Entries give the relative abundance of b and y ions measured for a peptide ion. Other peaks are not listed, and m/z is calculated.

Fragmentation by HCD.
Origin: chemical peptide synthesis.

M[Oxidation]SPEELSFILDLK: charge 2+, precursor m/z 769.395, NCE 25
147.113	9	y1
235.075	38	b2
260.197	22	y2
375.224	5	y3
461.170	3	b4
488.308	8	y4
590.213	4	b5
601.392	5	y5
652.361	100	y11²⁺
703.297	7	b6
748.460	7	y6
835.492	14	y7
948.576	13	y8
1077.619	7	y9
1206.662	5	y10
1303.714	38	y11
1390.746	4	y12

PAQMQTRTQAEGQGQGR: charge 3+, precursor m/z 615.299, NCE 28
169.097	20	b2
297.156	28	b3
521.759	16	b9²⁺
556.255	6	b5
557.277	7	b10²⁺
594.297	8	y11²⁺
602.300	13	y6
621.798	7	b11²⁺
644.821	22	y12²⁺
708.851	35	y13²⁺
731.343	7	y7
774.371	88	y14²⁺
802.380	8	y8
838.400	100	y15²⁺
873.919	63	y16²⁺

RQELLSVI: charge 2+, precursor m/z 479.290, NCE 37
132.102	74	y1
231.170	35	y2
414.210	56	b3
527.294	72	b4
640.378	58	b5
727.410	100	b6
826.478	18	b7